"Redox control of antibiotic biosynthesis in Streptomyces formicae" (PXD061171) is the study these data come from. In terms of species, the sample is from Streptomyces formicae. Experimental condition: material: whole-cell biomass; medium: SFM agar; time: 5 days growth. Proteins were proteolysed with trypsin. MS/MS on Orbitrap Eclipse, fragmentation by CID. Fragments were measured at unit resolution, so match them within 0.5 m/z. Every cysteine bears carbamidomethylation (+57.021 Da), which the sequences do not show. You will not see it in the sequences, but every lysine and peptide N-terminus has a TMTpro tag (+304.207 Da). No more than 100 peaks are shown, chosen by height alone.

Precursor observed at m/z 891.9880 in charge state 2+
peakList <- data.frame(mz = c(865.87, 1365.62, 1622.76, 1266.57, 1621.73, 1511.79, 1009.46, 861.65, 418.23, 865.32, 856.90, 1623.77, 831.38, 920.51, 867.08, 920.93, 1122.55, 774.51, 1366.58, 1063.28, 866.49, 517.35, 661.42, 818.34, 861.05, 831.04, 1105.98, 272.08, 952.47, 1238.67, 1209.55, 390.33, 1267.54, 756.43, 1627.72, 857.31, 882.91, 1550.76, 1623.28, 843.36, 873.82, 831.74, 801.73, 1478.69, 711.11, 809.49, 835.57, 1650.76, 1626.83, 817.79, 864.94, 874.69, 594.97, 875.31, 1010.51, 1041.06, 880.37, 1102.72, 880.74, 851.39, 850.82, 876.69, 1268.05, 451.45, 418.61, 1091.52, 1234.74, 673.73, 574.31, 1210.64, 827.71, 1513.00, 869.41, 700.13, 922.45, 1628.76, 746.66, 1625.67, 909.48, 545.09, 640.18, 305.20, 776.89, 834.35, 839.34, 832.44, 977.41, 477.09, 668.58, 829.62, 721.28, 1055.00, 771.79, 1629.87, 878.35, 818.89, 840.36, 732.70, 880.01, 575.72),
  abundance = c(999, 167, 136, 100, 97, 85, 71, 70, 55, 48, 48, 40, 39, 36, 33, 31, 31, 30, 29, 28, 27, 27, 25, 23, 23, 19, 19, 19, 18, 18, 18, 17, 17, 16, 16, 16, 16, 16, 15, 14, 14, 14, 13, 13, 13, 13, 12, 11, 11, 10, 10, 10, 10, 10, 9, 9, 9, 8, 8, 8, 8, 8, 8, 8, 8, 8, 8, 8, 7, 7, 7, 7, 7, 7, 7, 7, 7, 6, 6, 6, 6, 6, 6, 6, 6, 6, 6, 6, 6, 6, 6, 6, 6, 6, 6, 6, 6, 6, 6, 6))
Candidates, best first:
1. IVGSIGPYFSGEPR 99%
Modified residues: only the fixed ones | Formula: C76[13C]7H128N18[15N]2O23 | Bond coverage: 6 of 13 | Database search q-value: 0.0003 | Source protein: Iminophenyl-pyruvate dimer synthase domain-containing protein (KY5_0650, A0A291Q2D9) | Species: Streptomyces formicae | Measured neutral mass: 1781.961 Da | Residues whose order the peaks leave open: G3-S4, P7-E12, P13-R14
What each peak is:
- 418.23: b1
- 517.35: b2
- 661.42: b4
- 774.51: b5
- 831.38: b6
- 1009.46: y9
- 1010.51: y9 isotope
- 1122.55: y10
- 1266.57: y12
- 1267.54: y12 isotope
- 1365.62: y13
- 1366.58: y13 isotope
- 1511.79: b12